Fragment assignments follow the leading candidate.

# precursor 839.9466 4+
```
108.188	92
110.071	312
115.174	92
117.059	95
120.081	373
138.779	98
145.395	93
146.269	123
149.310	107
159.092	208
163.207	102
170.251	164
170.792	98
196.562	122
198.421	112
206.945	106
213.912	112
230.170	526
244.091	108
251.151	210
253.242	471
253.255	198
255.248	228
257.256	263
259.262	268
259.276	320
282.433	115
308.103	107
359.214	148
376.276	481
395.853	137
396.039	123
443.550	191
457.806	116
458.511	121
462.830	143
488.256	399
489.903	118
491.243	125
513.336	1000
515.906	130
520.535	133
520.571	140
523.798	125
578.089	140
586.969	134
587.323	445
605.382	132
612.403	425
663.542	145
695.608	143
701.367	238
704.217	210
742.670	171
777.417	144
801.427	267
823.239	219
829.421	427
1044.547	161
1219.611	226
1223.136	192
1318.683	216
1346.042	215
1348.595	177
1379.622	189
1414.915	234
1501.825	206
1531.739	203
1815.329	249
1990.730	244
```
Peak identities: y1 at 376.276, y2 at 513.336, y3 at 612.403, y11 at 1501.825, b1 at 359.214, b2 at 488.256, b3 at 587.323, b4 at 701.367, b5 at 829.421, b9 at 1219.611, b10 at 1318.683, a5 at 801.427, immonium H at 110.071, immonium F at 120.081, immonium W at 159.092, cleaved tag at 230.170
Top candidate: [TMT6plex]-EEVNQVGSFVWTHLTNLMETSLVHK[TMT6plex]
Assignment confidence: 90%
Other possibilities: n/a
Modified residues: a TMT 6/10/11-plex tag on the N-terminus and a TMT 6/10/11-plex tag on K25 | Calculated mass: 3355.7640 Da | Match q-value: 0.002 | Protein match: Vitellogenin domain-containing protein (MGAL_10B068583, A0A8B6DJL7) | Position in protein: 454-478 | Residues the ladder does not order: V6-F9, W11-L14, T15-L22

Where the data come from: The sample analysed here came from Mytilus galloprovincialis. Recorded for this sample: material: oocytes; multiplexed conditions: seawater control, DMSO 1.5 M, ethylene glycol 1.5 M, each cryoprotectant with flash freezing or monitored slow freezing; fraction: 8. The protease used was trypsin. MS/MS acquired on LTQ Orbitrap Elite.